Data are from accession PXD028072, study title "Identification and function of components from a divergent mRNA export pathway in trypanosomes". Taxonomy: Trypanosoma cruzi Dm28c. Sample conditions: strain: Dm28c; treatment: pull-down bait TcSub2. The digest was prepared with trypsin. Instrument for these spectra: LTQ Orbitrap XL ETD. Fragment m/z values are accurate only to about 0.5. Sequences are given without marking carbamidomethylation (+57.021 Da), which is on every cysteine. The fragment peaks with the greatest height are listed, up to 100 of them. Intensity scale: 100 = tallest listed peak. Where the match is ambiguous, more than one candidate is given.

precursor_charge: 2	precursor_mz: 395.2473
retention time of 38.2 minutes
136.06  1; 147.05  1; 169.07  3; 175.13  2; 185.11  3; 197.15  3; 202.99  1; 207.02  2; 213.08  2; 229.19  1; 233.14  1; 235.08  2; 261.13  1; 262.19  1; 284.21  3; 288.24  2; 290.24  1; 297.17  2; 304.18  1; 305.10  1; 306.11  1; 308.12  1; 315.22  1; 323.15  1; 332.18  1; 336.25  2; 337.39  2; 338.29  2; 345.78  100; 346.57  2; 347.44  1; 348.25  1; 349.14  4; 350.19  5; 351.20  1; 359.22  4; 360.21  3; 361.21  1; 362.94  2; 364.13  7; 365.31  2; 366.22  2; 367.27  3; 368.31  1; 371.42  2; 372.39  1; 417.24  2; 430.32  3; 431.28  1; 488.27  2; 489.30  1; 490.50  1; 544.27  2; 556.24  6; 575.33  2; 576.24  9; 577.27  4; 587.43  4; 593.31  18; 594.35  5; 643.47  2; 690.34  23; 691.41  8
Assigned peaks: 359.22 (y3 +IVK), 430.32 (y4 +A), 593.31 (y5 +Y), 690.34 (y6 +P), 345.78 (y6++), 197.15 (b2 +VP), 360.21 (b3 +Y), 576.24 (y5-NH3), 169.07 (a2), 577.27 (y5-NH3 M+1), 594.35 (y5 M+1), 691.41 (y6 M+1)
What it could be:
- VPYAIVK - near certain
Elemental formula: C39H64N8O9
Mass error: +0.5 ppm
Matched intensity: 65%
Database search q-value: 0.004
Order not shown by the fragments: I5-K7